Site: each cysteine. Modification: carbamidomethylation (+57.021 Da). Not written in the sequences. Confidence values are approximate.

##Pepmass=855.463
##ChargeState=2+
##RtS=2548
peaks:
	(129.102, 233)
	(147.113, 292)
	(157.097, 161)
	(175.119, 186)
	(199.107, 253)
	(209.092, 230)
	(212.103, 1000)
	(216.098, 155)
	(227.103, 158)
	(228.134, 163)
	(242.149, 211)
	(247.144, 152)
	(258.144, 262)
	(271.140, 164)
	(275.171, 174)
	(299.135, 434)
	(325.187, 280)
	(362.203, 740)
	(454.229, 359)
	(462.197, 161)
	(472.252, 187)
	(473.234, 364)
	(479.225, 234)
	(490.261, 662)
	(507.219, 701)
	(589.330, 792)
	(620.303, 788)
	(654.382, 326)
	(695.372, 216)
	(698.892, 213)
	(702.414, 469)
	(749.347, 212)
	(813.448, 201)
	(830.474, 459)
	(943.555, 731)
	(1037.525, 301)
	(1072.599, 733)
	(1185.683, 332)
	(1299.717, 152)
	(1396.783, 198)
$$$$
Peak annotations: {"147.113": "y1 +K", "275.171": "y2 +Q", "362.203": "y3 +S", "490.261": "y4 +Q", "589.330": "y5 +V", "702.414": "y6 +I", "830.474": "y7 +Q", "943.555": "y8 +L", "1072.599": "y9 +Q[Deamidated]", "1185.683": "y10 +L", "1299.717": "y11 +N", "1396.783": "y12 +P", "698.892": "y12(2+)", "227.103": "b2 +EP", "129.102": "y1-H2O", "258.144": "y2-NH3", "472.252": "y4-H2O", "473.234": "y4-NH3", "813.448": "y7-NH3", "209.092": "b2-H2O", "507.219": "b5-H2O", "620.303": "b6-H2O", "749.347": "b7-H2O", "199.107": "a2", "212.103": "internal-PN", "216.098": "internal-QS", "228.134": "internal-NL", "242.149": "internal-LQ", "299.135": "internal-SPN", "325.187": "internal-PNL", "454.229": "internal-PNLQ[Deamidated]", "695.372": "internal-PNLQ[Deamidated]LQ"}
Candidates, best first:
  EPSPNLQ[Deamidated]LQIVQSQK (0.99)
Matched intensity: 88% | Bond coverage: 13 of 14 | Neutral mass: 1708.911 Da

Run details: The sample under study is from Homo sapiens. Experimental condition: clinical group: histologically normal; time: adult; material: heart; extract: basic reversed-phase peptide fractionation; method: basic reversed-phase fractionation, LTQ Orbitrap Velos; fraction: 04. Proteolysis was carried out with trypsin. Note that fragmentation was by HCD.